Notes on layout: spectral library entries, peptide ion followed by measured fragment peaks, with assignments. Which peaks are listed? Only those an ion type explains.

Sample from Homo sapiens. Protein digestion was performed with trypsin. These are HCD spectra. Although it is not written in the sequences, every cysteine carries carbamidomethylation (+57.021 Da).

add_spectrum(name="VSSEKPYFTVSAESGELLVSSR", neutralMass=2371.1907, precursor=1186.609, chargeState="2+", peakList={120.082: (0.028, "immonium F"), 136.077: (0.015, "immonium Y"), 159.114: (0.030, "a2"), 175.119: (0.055, "y1"), 187.109: (0.068, "b2"), 189.089: (0.030, "int. SE-CO"), 199.073: (0.046, "int. SE-H2O"), 217.083: (0.124, "int. SE"), 233.131: (0.029, "int. PY-CO"), 240.136: (0.220, "int. EK-H2O"), 256.131: (0.112, "b3-H2O"), 258.147: (0.057, "int. EK"), 261.124: (0.051, "int. PY"), 274.142: (0.032, "b3"), 286.105: (0.125, "int. SSE-H2O"), 304.115: (0.081, "int. SSE"), 327.168: (0.081, "int. SEK-H2O"), 345.180: (0.089, "int. SEK"), 349.185: (0.160, "y3"), 375.190: (0.095, "a4"), 385.174: (0.327, "b4-H2O"), 403.185: (0.317, "b4"), 408.197: (0.033, "int. PYF"), 432.210: (0.059, "int. SSEK"), 448.253: (0.082, "y4"), 509.240: (0.015, "int. PYFT"), 513.274: (0.030, "b5-H2O"), 531.281: (0.154, "b5"), 536.292: (0.017, "int. KPYF"), 561.339: (0.053, "y5"), 608.308: (0.017, "int. PYFTV"), 628.335: (0.050, "b6"), 674.424: (0.075, "y6"), 763.403: (0.013, "a7"), 791.400: (0.113, "b7"), 860.485: (0.066, "y8"), 921.475: (0.033, "y17++"), 938.468: (0.122, "b8"), 947.521: (0.153, "y9"), 976.520: (0.014, "y18-H2O++"), 977.010: (0.013, "y18-NH3++"), 985.527: (0.137, "y18++"), 1039.517: (0.052, "b9"), 1050.037: (0.028, "y19++"), 1076.564: (0.116, "y10"), 1093.552: (0.062, "y20++"), 1120.584: (0.037, "b10-H2O"), 1137.079: (0.040, "y21++"), 1138.594: (0.083, "b10"), 1147.598: (0.139, "y11"), 1177.604: (0.165, "parent-H2O++"), 1216.610: (0.013, "y12-H2O"), 1225.610: (0.017, "b11"), 1234.635: (0.363, "y12"), 1333.709: (0.175, "y13"), 1425.708: (0.047, "b13"), 1434.753: (0.284, "y14"), 1581.811: (0.142, "y15"), 1744.896: (0.068, "y16"), 1823.937: (0.045, "y17-H2O"), 1841.940: (1.000, "y17")})
Match confidence: confident, 99%

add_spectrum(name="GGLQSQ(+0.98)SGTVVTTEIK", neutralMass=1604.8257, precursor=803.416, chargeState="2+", peakList={129.102: (0.357, "y1-H2O"), 130.086: (0.053, "y1-NH3"), 147.113: (0.149, "y1"), 198.087: (0.028, "int. QS-H2O"), 200.139: (0.031, "a3"), 216.100: (0.025, "int. QS"), 228.134: (0.538, "b3"), 242.150: (0.321, "int. LQ"), 260.198: (0.289, "y2"), 328.198: (0.040, "a4"), 338.184: (0.035, "b4-H2O"), 356.193: (0.246, "b4"), 371.231: (0.115, "y3-H2O"), 389.240: (0.057, "y3"), 425.216: (0.059, "b5-H2O"), 426.200: (0.141, "b5-NH3"), 443.226: (0.123, "b5"), 490.287: (0.268, "y4"), 554.256: (0.200, "b6-H2O"), 572.268: (0.186, "b6"), 591.335: (0.809, "y5"), 641.294: (0.061, "b7-H2O"), 659.306: (0.120, "b7"), 680.854: (0.043, "y13-H2O++"), 681.344: (0.036, "y13-NH3++"), 690.405: (0.502, "y6"), 789.475: (0.224, "y7"), 794.420: (0.054, "parent-H2O++"), 799.352: (0.048, "b9-H2O"), 800.345: (0.032, "b9-NH3"), 890.522: (0.158, "y8"), 898.427: (0.117, "b10-H2O"), 947.542: (0.601, "y9"), 997.500: (0.038, "b11-H2O"), 1015.500: (0.037, "b11"), 1034.576: (1.000, "y10"), 1145.602: (0.046, "y11-H2O"), 1163.617: (0.383, "y11"), 1232.644: (0.102, "y12-H2O"), 1233.620: (0.066, "y12-NH3"), 1250.648: (0.771, "y12")})
Match confidence: confident, 99%

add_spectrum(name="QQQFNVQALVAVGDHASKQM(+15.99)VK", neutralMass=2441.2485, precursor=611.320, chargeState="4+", peakList={101.071: (0.391, "a1"), 110.072: (0.360, "immonium H"), 120.081: (0.745, "immonium F"), 129.102: (1.000, "y1-H2O"), 130.087: (0.248, "y1-NH3"), 147.113: (0.339, "y1"), 228.135: (0.161, "int. AVG"), 240.098: (0.356, "b2-NH3"), 257.124: (0.182, "b2"), 270.182: (0.101, "int. VAV"), 284.197: (0.234, "int. ALV"), 355.234: (0.113, "int. ALVA"), 368.156: (0.406, "b3-NH3"), 385.182: (0.210, "b3"), 472.749: (0.232, "y8++"), 489.245: (0.114, "int. QFNV"), 503.265: (0.098, "y4-H2O"), 514.239: (0.103, "b4-H2O"), 515.226: (0.143, "b4-NH3"), 526.780: (0.124, "y10-CH4SO++"), 532.253: (0.136, "b4"), 558.772: (0.156, "y10++"), 576.316: (0.173, "y11-CH4SO++"), 608.311: (0.239, "y11++"), 628.285: (0.332, "b5-H2O"), 629.279: (0.207, "b5-NH3"), 635.320: (0.101, "y12-NH3++"), 643.831: (0.421, "y12++"), 646.294: (0.549, "b5"), 661.363: (0.214, "y13-CH4SO++"), 693.363: (0.292, "y13++"), 727.351: (0.123, "b6-H2O"), 728.338: (0.275, "b6-NH3"), 736.395: (0.198, "y6"), 743.440: (0.196, "y7-CH4SO"), 745.363: (0.117, "b6"), 749.900: (0.128, "y14++"), 807.452: (0.164, "y7"), 880.496: (0.128, "y8-CH4SO"), 927.432: (0.105, "b8-NH3"), 944.492: (0.159, "y8"), 1052.546: (0.167, "y10-CH4SO"), 1116.545: (0.117, "y10")})
Match confidence: confident, 99%

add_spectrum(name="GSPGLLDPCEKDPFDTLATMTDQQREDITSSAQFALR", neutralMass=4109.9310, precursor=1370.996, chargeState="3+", peakList={155.082: (0.052, "int. PG"), 175.119: (0.223, "y1"), 268.167: (0.163, "int. PGL"), 299.136: (0.106, "b4"), 381.250: (0.095, "int. PGLL"), 384.226: (0.097, "a5"), 387.135: (0.055, "int. PCE"), 394.210: (0.098, "b5-H2O"), 412.220: (0.261, "b5"), 496.279: (0.967, "int. PGLLD"), 507.296: (0.106, "b6-H2O"), 515.229: (0.102, "int. PCEK"), 525.303: (0.163, "b6"), 622.324: (0.190, "b7-H2O"), 630.258: (0.277, "int. PCEKD"), 640.334: (0.457, "b7"), 866.939: (0.047, "y15-NH3++"), 875.452: (0.545, "y15++"), 932.952: (0.052, "y16++"), 980.521: (0.049, "y9"), 1026.453: (0.109, "b10"), 1093.593: (0.276, "y10"), 1099.522: (0.148, "y19++"), 1135.049: (0.088, "y20++"), 1135.545: (0.161, "y20++ 13C"), 1191.576: (0.092, "y21++"), 1242.130: (0.419, "y22++"), 1269.586: (0.549, "b12"), 1322.961: (0.398, "y35+++"), 1337.652: (0.053, "y12"), 1364.168: (0.037, "y24-H2O++"), 1364.978: (0.150, "parent-H2O+++"), 1365.304: (0.448, "parent-NH3+++"), 1373.185: (0.131, "y24++"), 1413.167: (0.101, "y25-NH3++"), 1421.678: (1.000, "y25++"), 1479.194: (0.149, "y26++"), 1534.761: (0.044, "y27-NH3++"), 1543.251: (0.053, "y27++"), 1608.235: (0.054, "b29-NH3++"), 1628.710: (0.110, "b15"), 1629.702: (0.142, "b15 13C"), 1727.788: (0.051, "y30-NH3++"), 1736.292: (0.762, "y30++"), 1793.812: (0.136, "y31++"), 2362.017: (0.042, "b22")})
Match confidence: confident, 99%

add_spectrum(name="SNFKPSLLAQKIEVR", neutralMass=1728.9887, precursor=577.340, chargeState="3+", peakList={101.071: (0.139, "immonium Q"), 102.055: (0.120, "immonium E"), 112.087: (0.066, "immonium R-NH3"), 120.081: (1.000, "immonium F"), 157.109: (0.035, "y1-H2O"), 158.092: (0.267, "y1-NH3"), 175.119: (0.879, "y1"), 185.055: (0.092, "b2-NH3"), 202.082: (0.478, "b2"), 257.161: (0.062, "y2-NH3"), 274.187: (0.515, "y2"), 280.165: (0.168, "int. PSL-H2O"), 298.176: (0.213, "int. PSL"), 349.151: (0.067, "b3"), 403.233: (0.140, "y3"), 411.259: (0.083, "int. PSLL"), 516.313: (0.385, "y4"), 627.382: (0.268, "y11++"), 644.409: (0.329, "y5"), 691.430: (0.035, "y12++"), 754.449: (0.066, "y6-H2O"), 755.443: (0.080, "y6-NH3"), 772.464: (0.291, "y6"), 774.409: (0.190, "b7"), 843.504: (0.499, "y7"), 887.490: (0.038, "b8"), 956.588: (0.192, "y8"), 1156.706: (0.085, "y10"), 1253.760: (0.112, "y11")})
Match confidence: confident, 99%

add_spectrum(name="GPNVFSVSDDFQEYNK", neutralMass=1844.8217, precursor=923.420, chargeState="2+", peakList={101.071: (0.088, "immonium Q"), 120.081: (0.193, "immonium F"), 127.086: (0.351, "a2"), 129.102: (0.454, "y1-H2O"), 130.087: (0.167, "y1-NH3"), 136.076: (0.882, "immonium Y"), 147.113: (0.420, "y1"), 155.082: (0.167, "b2"), 261.158: (0.119, "y2"), 269.124: (0.874, "b3"), 311.169: (0.159, "int. PNV"), 334.177: (0.143, "int. VFS"), 340.198: (1.000, "a4"), 368.193: (0.592, "b4"), 424.220: (0.172, "y3"), 487.265: (0.124, "a5"), 498.236: (0.202, "b5-NH3"), 515.258: (0.332, "b5"), 553.261: (0.168, "y4"), 664.293: (0.111, "y5-NH3"), 828.397: (0.174, "y6"), 1058.440: (0.131, "y8"), 1145.464: (0.759, "y9"), 1244.532: (0.383, "y10"), 1331.559: (0.672, "y11"), 1478.629: (0.703, "y12"), 1479.643: (0.965, "y12 13C")})
Match confidence: confident, 99%